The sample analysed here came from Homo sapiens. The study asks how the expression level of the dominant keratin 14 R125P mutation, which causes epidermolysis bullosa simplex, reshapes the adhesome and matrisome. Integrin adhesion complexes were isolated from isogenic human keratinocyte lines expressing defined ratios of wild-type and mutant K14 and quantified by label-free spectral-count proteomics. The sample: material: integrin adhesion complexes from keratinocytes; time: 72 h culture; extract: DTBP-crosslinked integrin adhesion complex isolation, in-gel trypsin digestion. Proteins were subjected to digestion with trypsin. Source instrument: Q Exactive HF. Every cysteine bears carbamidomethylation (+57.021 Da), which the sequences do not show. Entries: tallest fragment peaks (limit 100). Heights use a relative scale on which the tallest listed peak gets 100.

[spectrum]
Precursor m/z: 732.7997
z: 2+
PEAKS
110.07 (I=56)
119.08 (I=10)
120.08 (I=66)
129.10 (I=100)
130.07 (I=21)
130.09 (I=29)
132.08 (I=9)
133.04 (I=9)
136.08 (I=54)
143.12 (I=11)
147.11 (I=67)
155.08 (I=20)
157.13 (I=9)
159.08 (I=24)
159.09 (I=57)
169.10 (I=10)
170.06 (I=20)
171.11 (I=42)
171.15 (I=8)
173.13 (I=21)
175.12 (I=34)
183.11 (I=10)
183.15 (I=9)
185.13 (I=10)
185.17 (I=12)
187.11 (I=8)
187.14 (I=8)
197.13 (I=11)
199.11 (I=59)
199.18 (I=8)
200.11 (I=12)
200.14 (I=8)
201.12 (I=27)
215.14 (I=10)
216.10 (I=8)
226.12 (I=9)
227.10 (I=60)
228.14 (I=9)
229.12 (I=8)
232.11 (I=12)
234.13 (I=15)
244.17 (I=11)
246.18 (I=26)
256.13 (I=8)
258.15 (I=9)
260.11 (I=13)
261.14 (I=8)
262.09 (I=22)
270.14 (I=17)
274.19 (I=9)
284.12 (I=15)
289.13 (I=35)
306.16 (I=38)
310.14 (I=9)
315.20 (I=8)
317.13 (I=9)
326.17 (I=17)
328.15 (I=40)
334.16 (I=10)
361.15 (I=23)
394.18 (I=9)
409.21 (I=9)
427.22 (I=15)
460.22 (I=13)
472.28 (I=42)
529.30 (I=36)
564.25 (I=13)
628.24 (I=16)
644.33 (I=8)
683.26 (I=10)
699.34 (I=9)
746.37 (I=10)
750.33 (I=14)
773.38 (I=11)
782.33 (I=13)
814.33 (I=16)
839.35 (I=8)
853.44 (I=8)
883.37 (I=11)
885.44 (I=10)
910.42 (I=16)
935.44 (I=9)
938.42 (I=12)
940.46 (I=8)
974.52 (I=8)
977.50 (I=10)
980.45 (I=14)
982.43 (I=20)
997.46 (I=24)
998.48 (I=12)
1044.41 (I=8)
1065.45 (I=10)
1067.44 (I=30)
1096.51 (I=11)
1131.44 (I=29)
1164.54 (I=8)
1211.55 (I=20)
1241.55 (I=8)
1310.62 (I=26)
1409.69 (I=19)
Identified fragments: y1 +K at 147.11, y3 +CS at 394.18, y5 +SM(+15.99) at 628.24, y6 +W at 814.33, y8 +TE at 1044.41, y9 +S at 1131.44, b2 +WF at 334.16, y1-H2O at 129.10, y1-NH3 at 130.09, y5-CH4SO at 564.25, y9-CH4SO at 1067.44, a2 at 306.16, F immonium at 120.08, C(cam) immonium at 133.04, W immonium at 159.09
Likeliest peptide: WFSTEWSM(+15.99)CSK [0.99]
Modified residues: oxidation on M8 | Chemical formula: C65H89N15O20S2 | Monoisotopic mass: 1463.5850 Da | Explained intensity: 26% | Protein match: Thrombospondin type-1 domain-containing protein 4 (THSD4, Q6ZMP0) | Protein positions: 916-926 | Neutral mass: 1463.585 Da | Order not fixed by the main ion series: W1-F2, T4-E5, S7-M8, C9-S10